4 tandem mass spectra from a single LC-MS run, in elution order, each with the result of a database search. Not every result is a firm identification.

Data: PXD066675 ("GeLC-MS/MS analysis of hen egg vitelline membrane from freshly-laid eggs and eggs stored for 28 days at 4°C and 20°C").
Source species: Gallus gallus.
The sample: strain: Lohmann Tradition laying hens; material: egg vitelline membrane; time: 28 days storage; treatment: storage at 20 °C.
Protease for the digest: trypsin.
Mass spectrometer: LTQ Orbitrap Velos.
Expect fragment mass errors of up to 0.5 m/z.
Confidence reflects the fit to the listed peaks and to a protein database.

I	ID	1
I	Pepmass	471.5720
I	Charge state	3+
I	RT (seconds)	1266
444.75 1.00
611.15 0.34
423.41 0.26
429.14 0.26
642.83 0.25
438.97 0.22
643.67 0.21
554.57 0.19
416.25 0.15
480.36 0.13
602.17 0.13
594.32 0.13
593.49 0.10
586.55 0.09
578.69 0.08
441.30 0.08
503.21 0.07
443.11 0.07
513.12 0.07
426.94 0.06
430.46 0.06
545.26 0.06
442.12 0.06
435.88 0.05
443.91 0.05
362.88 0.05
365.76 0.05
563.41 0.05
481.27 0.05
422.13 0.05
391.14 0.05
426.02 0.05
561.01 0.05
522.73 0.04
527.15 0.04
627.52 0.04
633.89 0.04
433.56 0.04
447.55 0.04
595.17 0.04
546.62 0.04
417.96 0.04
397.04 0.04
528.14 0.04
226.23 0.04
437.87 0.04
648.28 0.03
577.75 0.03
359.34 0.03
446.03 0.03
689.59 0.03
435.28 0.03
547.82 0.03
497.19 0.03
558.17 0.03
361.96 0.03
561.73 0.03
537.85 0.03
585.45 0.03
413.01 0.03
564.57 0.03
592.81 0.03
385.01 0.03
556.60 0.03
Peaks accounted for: no assignments
Hits: no reliable match
Measured neutral mass: 1411.694 Da

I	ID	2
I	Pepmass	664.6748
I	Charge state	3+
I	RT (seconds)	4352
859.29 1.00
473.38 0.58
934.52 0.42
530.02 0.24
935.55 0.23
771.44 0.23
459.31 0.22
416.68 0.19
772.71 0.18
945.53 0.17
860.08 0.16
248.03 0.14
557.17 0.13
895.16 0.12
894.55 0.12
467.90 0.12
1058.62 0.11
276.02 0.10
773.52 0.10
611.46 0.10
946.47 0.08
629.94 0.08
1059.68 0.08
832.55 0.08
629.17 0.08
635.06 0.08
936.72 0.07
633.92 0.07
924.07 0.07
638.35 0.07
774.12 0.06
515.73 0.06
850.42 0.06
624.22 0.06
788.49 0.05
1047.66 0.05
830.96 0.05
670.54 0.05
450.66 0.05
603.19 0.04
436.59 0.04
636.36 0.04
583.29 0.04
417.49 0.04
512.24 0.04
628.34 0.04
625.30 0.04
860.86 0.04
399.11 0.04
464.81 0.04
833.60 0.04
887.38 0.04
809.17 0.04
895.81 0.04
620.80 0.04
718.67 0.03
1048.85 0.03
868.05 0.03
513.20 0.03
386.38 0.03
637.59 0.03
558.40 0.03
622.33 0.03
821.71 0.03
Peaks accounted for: 557.17 = y4 | 771.44 = y6 +IT | 934.52 = y7 +Y | 467.90 = y7^2 | 1047.66 = y8 +I | 859.29 = y14^2 | 894.55 = y15^2 +A | 276.02 = b2 +[Carbamidomethyl]-FA | 832.55 = b7 | 416.68 = b7^2 | 945.53 = b8 +L | 473.38 = b8^2 | 1058.62 = b9 +I | 530.02 = b9^2 | 611.46 = b10^2 +Y | 833.60 = b7 iso1 | 935.55 = y7 iso1 | 946.47 = b8 iso1 | 1048.85 = y8 iso1 | 1059.68 = b9 iso1
Hits:
* [Carbamidomethyl]-FAGDNRNLIYITC[Carbamidomethyl]HLK [70%]
Measured neutral mass: 1991.003 Da

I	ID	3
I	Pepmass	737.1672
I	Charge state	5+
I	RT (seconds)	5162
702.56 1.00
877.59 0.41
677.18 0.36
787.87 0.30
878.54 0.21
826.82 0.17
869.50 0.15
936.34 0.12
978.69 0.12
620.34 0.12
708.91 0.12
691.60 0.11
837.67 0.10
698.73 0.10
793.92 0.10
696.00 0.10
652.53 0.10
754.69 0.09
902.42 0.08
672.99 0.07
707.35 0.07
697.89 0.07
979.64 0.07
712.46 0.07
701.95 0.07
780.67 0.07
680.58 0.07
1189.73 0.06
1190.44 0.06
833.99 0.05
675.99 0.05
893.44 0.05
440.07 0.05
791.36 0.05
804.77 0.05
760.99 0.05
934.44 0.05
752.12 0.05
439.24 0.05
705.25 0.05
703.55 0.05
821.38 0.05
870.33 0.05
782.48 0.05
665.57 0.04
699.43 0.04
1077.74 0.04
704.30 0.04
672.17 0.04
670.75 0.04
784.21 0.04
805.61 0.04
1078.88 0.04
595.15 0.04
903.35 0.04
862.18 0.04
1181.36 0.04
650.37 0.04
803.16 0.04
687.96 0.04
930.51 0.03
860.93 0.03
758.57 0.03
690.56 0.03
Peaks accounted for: 877.59 = y7 | 1077.74 = y9 +VT | 702.56 = y12^2 +VVQ | 698.73 = b13^2 | 1189.73 = b23^2 | 826.82 = b24^3 +V | 869.50 = b25^3 +Q | 978.69 = y8 or y17-H2O^2 | 878.54 = y7 iso1
Hits:
* H[Oxidation]SSLNAAHNTVTFAAGLHEC[Carbamidomethyl]GSVVQVTPDTLIYR [15%]
* HSSLNAAH[Oxidation]NTVTFAAGLHEC[Carbamidomethyl]GSVVQVTPDTLIYR [15%]
* HSSLNAAHNTVTFAAGLH[Oxidation]EC[Carbamidomethyl]GSVVQVTPDTLIYR [5%]
The peaks do not settle the modification site.
Measured neutral mass: 3680.800 Da

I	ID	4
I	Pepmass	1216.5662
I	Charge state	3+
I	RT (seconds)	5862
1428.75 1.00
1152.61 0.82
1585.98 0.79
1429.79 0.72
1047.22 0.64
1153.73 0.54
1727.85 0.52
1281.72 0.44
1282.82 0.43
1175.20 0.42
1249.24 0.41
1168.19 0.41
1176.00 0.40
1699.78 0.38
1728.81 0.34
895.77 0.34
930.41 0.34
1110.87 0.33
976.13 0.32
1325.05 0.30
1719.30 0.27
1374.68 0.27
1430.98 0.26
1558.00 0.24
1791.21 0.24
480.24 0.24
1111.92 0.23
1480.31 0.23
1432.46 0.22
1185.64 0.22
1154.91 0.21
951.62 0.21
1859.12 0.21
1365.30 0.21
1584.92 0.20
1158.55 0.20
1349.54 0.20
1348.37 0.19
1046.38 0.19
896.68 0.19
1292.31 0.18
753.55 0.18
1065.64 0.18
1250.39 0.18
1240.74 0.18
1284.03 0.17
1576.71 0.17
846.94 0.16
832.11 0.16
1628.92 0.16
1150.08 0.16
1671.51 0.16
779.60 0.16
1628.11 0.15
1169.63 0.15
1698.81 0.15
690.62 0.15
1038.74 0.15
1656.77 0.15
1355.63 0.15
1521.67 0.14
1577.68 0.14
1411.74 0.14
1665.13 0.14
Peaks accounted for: 690.62 = y6 | 951.62 = y8 +FN | 1065.64 = y9 +N | 1152.61 = y10 +S | 1281.72 = y11 +E | 1428.75 = y12 +F | 1628.11 = y14 +AK | 1859.12 = y16 +C[Carbamidomethyl]A | 930.41 = y16^2 | 1584.92 = y27^2 | 480.24 = b4 | 895.77 = b15^2 | 1046.38 = b18^2 +C[Carbamidomethyl]AA | 1110.87 = b19^2 +K | 1292.31 = b22^2 +FES | 1349.54 = b23^2 +N | 1411.74 = y12-NH3 | 1175.20 = b20-H2O^2 | 1671.51 = b29-H2O^2 | 1698.81 = y15 or y29^2 | 1153.73 = y10 iso1 | 1282.82 = y11 iso1 | 1429.79 = y12 iso1 | 1628.92 = y14 iso1
Hits:
* H[Carbamidomethyl]GLDNYRGYSLGNWVC[Carbamidomethyl]AAKFESNFNTQATNR [15%]
* HGLD[Carbamidomethyl]NYRGYSLGNWVC[Carbamidomethyl]AAKFESNFNTQATNR [15%]
* [Carbamidomethyl]-HGLDNYRGYSLGNWVC[Carbamidomethyl]AAKFESNFNTQATNR [10%]
The peaks do not settle the modification site.
Measured neutral mass: 3646.677 Da